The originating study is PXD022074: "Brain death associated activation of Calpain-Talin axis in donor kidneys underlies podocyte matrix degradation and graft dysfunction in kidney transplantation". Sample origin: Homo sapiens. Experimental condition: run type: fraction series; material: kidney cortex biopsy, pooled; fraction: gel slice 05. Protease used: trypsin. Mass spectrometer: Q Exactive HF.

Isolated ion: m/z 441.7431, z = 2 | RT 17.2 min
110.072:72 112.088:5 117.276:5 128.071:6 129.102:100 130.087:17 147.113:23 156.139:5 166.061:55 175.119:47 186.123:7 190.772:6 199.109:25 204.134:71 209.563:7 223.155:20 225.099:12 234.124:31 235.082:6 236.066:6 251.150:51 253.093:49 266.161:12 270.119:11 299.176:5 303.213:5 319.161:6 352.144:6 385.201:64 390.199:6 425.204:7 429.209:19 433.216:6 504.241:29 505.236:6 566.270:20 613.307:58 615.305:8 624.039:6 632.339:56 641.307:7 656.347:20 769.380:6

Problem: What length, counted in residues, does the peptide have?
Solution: Length: 8 residues.

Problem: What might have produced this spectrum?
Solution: IHKNADGK (very strong, 99%)

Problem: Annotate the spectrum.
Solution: y1-18 at 129.102, Imm-H at 110.072, y2 at 204.134, y7^2 at 385.201, y6 at 632.339, b2 at 251.150, y5 at 504.241, y1 at 147.113, a2 at 223.155, int. KNAD at 429.209, y1-17 at 130.087, int. HK at 266.161, y6-17 at 615.305, y2-18 at 186.123, y3 at 319.161, y4 at 390.199

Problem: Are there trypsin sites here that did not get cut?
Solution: The peptide has 1, after K3.

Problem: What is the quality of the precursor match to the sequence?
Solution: Referenced to the computed m/z of 441.7432, the error is -0.3 ppm.

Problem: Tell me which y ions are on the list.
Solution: y1, y2, y3, y4, y5, y6 and y7.

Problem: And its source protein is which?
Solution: Bifunctional glutamate/proline--tRNA ligase (EPRS1, P07814), residues 579 to 586.